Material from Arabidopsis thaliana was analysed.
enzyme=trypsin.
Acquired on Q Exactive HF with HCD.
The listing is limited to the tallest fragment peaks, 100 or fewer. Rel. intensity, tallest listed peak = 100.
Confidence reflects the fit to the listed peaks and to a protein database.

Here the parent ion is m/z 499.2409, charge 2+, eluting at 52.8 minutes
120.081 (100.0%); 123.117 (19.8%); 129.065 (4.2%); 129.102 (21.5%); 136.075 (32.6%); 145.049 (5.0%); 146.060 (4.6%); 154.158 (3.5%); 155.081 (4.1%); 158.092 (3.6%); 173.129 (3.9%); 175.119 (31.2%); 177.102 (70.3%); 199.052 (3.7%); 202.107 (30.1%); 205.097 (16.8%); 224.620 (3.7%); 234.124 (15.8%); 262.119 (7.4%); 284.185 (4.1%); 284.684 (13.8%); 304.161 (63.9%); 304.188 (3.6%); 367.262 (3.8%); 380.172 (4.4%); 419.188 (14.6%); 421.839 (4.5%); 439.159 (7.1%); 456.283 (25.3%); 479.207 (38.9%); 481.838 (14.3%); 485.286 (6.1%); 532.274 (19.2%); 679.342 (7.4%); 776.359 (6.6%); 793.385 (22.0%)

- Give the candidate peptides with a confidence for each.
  {"GFNFLDER": "99%"}

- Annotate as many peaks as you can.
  [(120.081, "Imm-F"), (158.092, "y1-NH3"), (175.119, "y1"), (177.102, "a2"), (205.097, "b2"), (234.124, "int. FN-CO"), (262.119, "int. FN"), (304.161, "y2"), (419.188, "y3"), (532.274, "y4"), (679.342, "y5"), (776.359, "y6-NH3"), (793.385, "y6")]

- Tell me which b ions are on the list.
  b2.

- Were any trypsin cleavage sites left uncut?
  Missed sites: 0.